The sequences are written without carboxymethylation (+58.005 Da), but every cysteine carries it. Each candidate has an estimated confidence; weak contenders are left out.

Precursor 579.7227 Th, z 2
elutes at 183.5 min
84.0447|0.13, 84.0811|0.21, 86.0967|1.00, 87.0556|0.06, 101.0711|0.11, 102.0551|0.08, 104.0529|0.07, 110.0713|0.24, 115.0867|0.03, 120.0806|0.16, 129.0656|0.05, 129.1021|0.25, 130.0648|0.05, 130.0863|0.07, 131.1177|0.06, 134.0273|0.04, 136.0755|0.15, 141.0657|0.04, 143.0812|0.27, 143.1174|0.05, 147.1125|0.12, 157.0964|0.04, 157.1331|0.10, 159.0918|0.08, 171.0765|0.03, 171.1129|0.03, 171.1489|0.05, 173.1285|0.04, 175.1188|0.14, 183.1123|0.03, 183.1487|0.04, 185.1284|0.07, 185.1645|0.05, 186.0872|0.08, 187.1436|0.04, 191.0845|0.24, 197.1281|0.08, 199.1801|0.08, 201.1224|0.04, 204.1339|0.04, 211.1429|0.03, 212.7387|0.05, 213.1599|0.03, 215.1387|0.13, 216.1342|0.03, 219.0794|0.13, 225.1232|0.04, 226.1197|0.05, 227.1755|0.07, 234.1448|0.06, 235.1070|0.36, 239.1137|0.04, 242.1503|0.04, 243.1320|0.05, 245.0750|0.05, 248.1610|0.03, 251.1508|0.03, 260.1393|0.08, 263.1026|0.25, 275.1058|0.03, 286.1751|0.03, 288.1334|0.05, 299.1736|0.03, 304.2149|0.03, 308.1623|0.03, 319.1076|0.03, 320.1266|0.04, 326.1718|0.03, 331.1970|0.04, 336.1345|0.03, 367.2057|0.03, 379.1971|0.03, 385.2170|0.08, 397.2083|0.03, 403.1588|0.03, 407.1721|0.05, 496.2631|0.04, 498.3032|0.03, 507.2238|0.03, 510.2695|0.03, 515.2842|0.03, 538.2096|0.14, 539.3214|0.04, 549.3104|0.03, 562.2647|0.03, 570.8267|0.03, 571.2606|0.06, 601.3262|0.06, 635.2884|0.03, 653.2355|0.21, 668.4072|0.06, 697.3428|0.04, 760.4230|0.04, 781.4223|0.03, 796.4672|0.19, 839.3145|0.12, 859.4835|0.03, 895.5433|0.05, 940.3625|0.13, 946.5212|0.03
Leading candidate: SMTWDMACR (confident, 99%)
Theoretical neutral mass: 1157.4304 Da | Share of listed intensity explained: 17% | Neutral mass: 1157.431 Da
Ion assignments: y1 +R (175.1188); y2 +C (336.1345); y3 +A (407.1721); y4 +M (538.2096); y5 +D (653.2355); y6 +W (839.3145); y7 +T (940.3625); b2 +SM (219.0794); b3 +T (320.1266); y2-NH3 (319.1076); a2 (191.0845); Imm-M (104.0529); Imm-W (159.0918)

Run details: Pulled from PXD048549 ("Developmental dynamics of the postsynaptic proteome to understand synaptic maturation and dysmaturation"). Organisms in this study: Callithrix jacchus and Mus musculus. The study tracks how the protein composition of the postsynaptic density changes during brain development in mice (2 to 12 weeks) and common marmosets (0 to 24 months) using label-free proteomics of purified postsynaptic density fractions. This dataset holds a single marmoset brain run, so it supports no within-dataset comparison. Experimental condition: health: normal; time: adult; extract: postsynaptic density fraction. Peptides were generated by digestion with trypsin. Instrument: Q Exactive HF-X (fragmentation by HCD).